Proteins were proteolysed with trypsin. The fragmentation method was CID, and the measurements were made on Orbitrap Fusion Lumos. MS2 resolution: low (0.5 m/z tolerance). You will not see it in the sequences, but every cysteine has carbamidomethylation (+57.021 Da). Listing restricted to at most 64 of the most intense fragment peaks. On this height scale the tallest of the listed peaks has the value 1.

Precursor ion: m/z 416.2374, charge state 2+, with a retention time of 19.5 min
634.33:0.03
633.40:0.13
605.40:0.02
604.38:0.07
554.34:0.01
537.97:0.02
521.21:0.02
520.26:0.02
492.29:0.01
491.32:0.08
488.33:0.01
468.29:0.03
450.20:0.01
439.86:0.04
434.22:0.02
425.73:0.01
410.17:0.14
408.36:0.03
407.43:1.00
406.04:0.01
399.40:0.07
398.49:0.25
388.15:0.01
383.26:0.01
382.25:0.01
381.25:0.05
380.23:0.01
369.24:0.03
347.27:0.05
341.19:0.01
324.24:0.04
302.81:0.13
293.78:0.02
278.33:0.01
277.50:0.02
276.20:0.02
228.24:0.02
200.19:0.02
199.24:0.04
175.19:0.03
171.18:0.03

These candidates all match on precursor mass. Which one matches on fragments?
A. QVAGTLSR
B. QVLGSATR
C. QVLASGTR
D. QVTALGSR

QVLGSATR, labeled B. Matched b and y ions stand at 4 for A, 10 for B, 7 for C and 4 for D.

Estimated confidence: secure, 99%
Annotation:
175.19  y1
228.24  b2
276.20  y2
302.81  y6(2+)
324.24  b3-17
347.27  y3
381.25  b4-17
382.25  b4-17 M+1
398.49  b4
399.40  b4 M+1
407.43  precursor-18(2+)
434.22  y4
468.29  b5-17
491.32  y5
492.29  y5 M+1
604.38  y6
605.40  y6 M+1